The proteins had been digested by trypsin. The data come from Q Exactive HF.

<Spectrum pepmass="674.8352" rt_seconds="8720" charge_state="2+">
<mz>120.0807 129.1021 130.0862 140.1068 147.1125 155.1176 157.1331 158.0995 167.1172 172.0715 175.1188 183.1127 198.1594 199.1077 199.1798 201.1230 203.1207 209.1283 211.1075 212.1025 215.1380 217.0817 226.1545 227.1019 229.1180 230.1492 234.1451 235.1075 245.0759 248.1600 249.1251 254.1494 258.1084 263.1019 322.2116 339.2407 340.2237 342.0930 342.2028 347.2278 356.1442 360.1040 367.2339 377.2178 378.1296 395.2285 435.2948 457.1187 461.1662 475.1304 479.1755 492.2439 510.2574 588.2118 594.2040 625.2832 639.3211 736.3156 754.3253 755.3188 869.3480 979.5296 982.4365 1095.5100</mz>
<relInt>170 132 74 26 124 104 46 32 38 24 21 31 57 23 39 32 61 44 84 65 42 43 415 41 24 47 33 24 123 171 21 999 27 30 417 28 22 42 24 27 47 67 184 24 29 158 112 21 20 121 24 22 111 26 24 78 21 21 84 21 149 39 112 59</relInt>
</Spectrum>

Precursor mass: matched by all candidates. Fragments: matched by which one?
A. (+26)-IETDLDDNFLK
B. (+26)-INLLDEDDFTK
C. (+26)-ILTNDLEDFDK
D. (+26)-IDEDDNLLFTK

Final answer: B, (+26)-INLLDEDDFTK. Matches (b and y ions) = 2 for A, 12 for B, 2 for C and 4 for D.

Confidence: strong, 90%
Explained peaks:
ion	m/z
imm. F	120.0807
y1-H2O	129.1021
y1-NH3	130.0862
b1	140.1068
y1	147.1125
internal LD-CO	201.1230
internal DE-CO	217.0817
a2	226.1545
internal LD	229.1180
y2-H2O	230.1492
internal DF-CO	235.1075
internal DE	245.0759
y2	248.1600
internal FT	249.1251
b2	254.1494
internal DF	263.1019
a3	339.2407
internal DED-H2O	342.0930
internal LLD	342.2028
internal DED	360.1040
b3	367.2339
y3-H2O	377.2178
internal DDF	378.1296
y3	395.2285
internal DEDD	475.1304
internal DDFT	479.1755
y4-H2O	492.2439
y4	510.2574
y5	625.2832
y6-H2O	736.3156
y6	754.3253
y7	869.3480
y8	982.4365
y9	1095.5100